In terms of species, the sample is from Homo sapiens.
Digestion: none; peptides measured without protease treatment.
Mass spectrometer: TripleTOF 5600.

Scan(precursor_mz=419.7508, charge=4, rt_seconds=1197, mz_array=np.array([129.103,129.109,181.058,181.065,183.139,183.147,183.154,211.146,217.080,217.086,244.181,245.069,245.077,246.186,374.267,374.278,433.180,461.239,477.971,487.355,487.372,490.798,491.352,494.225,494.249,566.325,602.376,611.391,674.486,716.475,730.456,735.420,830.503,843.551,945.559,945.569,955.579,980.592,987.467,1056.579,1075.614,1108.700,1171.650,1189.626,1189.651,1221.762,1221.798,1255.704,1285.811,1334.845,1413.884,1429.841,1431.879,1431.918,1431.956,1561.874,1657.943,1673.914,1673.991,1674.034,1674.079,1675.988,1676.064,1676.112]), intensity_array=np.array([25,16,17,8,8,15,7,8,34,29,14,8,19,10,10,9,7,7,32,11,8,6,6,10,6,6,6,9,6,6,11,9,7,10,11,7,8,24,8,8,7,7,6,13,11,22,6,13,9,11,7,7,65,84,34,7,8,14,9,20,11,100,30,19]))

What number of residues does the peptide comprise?
A total of 14 residues.

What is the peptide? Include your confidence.
- DEPILKHLQDIKVK - very high

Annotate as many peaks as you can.
129.103 = y1-H2O; 217.080 = a2; 244.181 = y4^2; 245.077 = b2; 246.186 = y2; 374.278 = y3; 477.971 = y12^3; 487.355 = y4; 490.798 = y8^2; 602.376 = y5; 611.391 = y10^2; 716.475 = y12^2; 730.456 = y6; 843.551 = y7; 980.592 = y8; 1056.579 = b9-H2O; 1108.700 = y9; 1171.650 = b10-H2O; 1189.626 = b10; 1221.762 = y10; 1334.845 = y11; 1413.884 = y12-H2O; 1431.918 = y12; 1675.988 = prec

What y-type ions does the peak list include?
y2, y3, y4, y5, y6, y7, y8, y9, y10, y11 and y12.